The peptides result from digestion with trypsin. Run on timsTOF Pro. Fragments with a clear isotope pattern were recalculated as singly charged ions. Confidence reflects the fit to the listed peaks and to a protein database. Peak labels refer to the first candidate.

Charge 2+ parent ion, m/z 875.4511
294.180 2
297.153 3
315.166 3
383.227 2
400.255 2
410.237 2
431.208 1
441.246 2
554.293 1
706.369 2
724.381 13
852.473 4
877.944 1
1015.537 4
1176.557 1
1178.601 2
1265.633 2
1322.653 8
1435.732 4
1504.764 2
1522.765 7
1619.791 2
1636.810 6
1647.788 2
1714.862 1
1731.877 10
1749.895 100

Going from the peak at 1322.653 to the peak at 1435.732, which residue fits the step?
The two peaks differ by 113.079; this matches leucine or isoleucine (L/I), residue mass 113.084.

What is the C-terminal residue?
K, lysine.

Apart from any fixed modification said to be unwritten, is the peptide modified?
The answer is no.

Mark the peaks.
[(294.180, "y2 +FK"), (441.246, "y3 +F"), (724.381, "y5 +PW"), (852.473, "y6 +K"), (1015.537, "y7 +Y"), (1178.601, "y8 +Y"), (1265.633, "y9 +S"), (1322.653, "y10 +G"), (1435.732, "y11 +I"), (1522.765, "y12 +S"), (1636.810, "y13 +N"), (315.166, "b3 +LNS"), (1504.764, "y12-H2O"), (1619.791, "y13-NH3"), (297.153, "b3-H2O"), (410.237, "b4-H2O"), (554.293, "b6-H2O"), (1749.895, "parent"), (431.208, "internal PWF")]

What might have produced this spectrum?
LNSIGSYYKPWFFK - almost certain

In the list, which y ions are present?
y2, y3, y5, y6, y7, y8, y9, y10, y11, y12 and y13.